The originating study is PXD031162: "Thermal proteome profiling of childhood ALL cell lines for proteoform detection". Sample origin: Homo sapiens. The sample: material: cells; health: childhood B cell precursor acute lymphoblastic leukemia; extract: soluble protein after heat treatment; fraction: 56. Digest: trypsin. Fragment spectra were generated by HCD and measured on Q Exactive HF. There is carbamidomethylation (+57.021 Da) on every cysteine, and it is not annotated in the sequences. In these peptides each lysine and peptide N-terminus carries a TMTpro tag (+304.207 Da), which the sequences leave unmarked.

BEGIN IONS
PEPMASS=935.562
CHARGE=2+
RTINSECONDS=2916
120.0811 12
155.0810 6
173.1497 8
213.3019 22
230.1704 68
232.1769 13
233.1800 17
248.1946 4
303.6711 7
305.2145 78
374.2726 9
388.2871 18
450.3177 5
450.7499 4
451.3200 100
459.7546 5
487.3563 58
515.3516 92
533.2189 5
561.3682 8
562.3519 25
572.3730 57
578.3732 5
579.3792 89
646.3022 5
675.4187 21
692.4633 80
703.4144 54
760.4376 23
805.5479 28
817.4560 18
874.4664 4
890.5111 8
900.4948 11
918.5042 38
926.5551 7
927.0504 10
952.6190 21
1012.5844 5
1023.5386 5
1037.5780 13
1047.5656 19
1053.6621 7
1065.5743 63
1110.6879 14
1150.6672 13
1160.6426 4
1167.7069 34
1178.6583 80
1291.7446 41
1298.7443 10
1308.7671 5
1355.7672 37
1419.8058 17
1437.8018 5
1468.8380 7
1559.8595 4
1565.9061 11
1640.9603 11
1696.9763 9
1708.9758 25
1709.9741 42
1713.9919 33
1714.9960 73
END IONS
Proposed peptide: PIGMGGTFIIQK
Estimated probability: 0.99
Molecular formula: C74[13C]14H146N16[15N]4O21S
Theoretical neutral mass: 1869.1043 Da
Cleavages seen: 10 of 11
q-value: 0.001
Protein: Ester hydrolase C11orf54 (C11orf54, Q9H0W9)
Protein positions: 200-211
Species: Homo sapiens
Order taken from the database: P1-I2
What each peak is:
- y1, 451.3200
- b2, 515.3516
- y2, 579.3792
- y3, 692.4633
- b9, 1178.6583
- cleaved tag, 305.2145
- b8, 1065.5743
- a2, 487.3563
- b3, 572.3730
- b4, 703.4144
- b10, 1291.7446
- b7, 918.5042
- y10, 1355.7672
- y8, 1167.7069
- y4, 805.5479
- y2-NH3, 562.3519
- b5, 760.4376
- a4, 675.4187
- y5, 952.6190
- b8-H2O, 1047.5656
- b6, 817.4560
- b11, 1419.8058
- y7, 1110.6879
- a9, 1150.6672
- a8, 1037.5780
- imm F, 120.0811
- b7-H2O, 900.4948
- y9, 1298.7443
- precursor-NH3++, 927.0504
- a1, 374.2726
- y2-H2O, 561.3682
- a7, 890.5111
- precursor-H2O++, 926.5551
- y6, 1053.6621
- b9-H2O, 1160.6426